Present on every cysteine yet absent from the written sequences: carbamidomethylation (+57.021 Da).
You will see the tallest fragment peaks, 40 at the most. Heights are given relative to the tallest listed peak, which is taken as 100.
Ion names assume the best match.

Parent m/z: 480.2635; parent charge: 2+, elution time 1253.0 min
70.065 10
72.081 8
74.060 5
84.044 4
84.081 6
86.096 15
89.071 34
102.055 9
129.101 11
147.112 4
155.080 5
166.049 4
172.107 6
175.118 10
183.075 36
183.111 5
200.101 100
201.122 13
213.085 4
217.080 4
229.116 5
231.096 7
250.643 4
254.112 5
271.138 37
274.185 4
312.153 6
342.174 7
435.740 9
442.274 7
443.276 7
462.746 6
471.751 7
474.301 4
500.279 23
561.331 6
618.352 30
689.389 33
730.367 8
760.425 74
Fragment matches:
175.118: y1 +R
474.301: y4 +SVL
561.331: y5 +S
618.352: y6 +G
689.389: y7 +A
760.425: y8 +A
200.101: b2 +AQ
271.138: b3 +A
342.174: b4 +A
435.740: y9-18(2+)
183.075: b2-17
254.112: b3-17
172.107: a2
471.751: precursor-17(2+)
72.081: Imm-V
84.044: Imm-Q-17
86.096: Imm-L/I
Rank 1: AQAAGSSVLR (99%)
Modified residues: none
Calculated mass: 958.5196 Da
Source protein: Protein KTI12 homolog (KTI12, Q96EK9)
Residues: 144-153
Protein's organism: Homo sapiens
Order not shown by the fragments: A1-Q2, S7-L9

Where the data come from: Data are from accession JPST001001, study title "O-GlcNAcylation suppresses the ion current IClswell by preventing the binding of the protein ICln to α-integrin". Origin (species): Homo sapiens. Proteolysis: trypsin. Instrument | Q Exactive.